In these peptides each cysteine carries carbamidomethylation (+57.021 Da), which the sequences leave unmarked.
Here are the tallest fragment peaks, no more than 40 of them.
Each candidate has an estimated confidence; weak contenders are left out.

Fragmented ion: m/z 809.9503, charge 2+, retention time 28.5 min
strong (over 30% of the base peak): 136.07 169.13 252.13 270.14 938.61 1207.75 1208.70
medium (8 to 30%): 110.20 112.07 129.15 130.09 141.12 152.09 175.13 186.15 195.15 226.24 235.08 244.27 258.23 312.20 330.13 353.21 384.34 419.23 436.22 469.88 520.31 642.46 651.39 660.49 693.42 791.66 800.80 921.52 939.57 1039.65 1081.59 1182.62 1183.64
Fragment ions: 175.13 -> y(1) +R; 642.46 -> y(6); 938.61 -> y(9) +PAQ; 469.88 -> y(9)++; 1039.65 -> y(10) +T; 520.31 -> y(10)++; 1207.75 -> y(12) +PA; 244.27 -> y(2)-H2O; 921.52 -> y(9)-NH3; 384.34 -> a(5); 800.80 -> precursor-H2O++; 939.57 -> y(9) isotope; 1208.70 -> y(12) isotope
Peptide matches:
1. AAPATPATPAQPGLLSR [0.90]
Modified residues: none
Elemental formula: C71H119N21O22
Monoisotopic mass: 1617.8839 Da
Organism: Escherichia coli
Order taken from the database: A1-T5, P6-A7, P9-Q11, P12-S16

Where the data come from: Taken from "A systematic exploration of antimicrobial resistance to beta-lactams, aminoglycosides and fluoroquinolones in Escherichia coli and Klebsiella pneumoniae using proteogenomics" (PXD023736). The analysed material came from Escherichia coli. Recorded for this sample: material: cell pellet; medium: Mueller-Hinton II broth; time: overnight culture. Proteolysis: trypsin. Data were collected with HCD fragmentation on Orbitrap Fusion Lumos. Fragments were measured at unit resolution, so match them within 0.5 m/z.